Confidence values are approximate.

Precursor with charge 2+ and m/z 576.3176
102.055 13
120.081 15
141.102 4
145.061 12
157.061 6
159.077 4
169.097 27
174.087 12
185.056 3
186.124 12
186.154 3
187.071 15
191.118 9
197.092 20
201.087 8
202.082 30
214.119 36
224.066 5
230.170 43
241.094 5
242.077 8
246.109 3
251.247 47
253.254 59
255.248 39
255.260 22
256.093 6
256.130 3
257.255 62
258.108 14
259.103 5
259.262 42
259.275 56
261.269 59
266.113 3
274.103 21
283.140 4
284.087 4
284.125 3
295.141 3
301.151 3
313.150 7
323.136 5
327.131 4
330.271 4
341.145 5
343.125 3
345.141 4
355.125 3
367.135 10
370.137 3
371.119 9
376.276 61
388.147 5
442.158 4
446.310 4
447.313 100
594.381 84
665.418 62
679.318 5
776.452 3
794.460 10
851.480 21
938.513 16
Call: VNSGEAFAK[TMT6plex] [very high]
PTMs: a TMT 6/10/11-plex tag on K9; Molecular formula: C48[13C]4H83N12[15N]O16; Calculated monoisotopic mass: 1150.6185 Da; From protein: Peroxiredoxin-5 (MGAL_10B088510, A0A8B6GKK6); Protein positions: 54-62; Taxon: Mytilus galloprovincialis; Residues whose order the peaks leave open: V1-N2
Fragment annotation: Imm-E 102.055 | Imm-F 120.081 | a2+ 186.124 | b2-NH3+ 197.092 | b2+ 214.119 | tag ion 230.170 | internal NSG-H2O 241.094 | internal SGE-H2O 256.093 | internal GEA 258.108 | internal NSG 259.103 | internal SGE 274.103 | b3-H2O+ 283.140 | b3-NH3+ 284.125 | b3+ 301.151 | b4-NH3+ 341.145 | internal SGEA 345.141 | y1+ 376.276 | internal NSGE 388.147 | y2+ 447.313 | y3+ 594.381 | y4+ 665.418 | y5-H2O+ 776.452 | y5+ 794.460 | y6+ 851.480 | y7+ 938.513

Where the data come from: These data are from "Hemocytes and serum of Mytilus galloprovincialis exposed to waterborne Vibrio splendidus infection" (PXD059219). The sample analysed here came from Mytilus galloprovincialis. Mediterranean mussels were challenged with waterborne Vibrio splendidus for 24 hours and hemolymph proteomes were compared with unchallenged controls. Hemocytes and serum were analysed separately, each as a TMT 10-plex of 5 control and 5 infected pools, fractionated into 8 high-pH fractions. Protein cleavage by trypsin. The experiment used LTQ Orbitrap Elite as its mass spectrometer.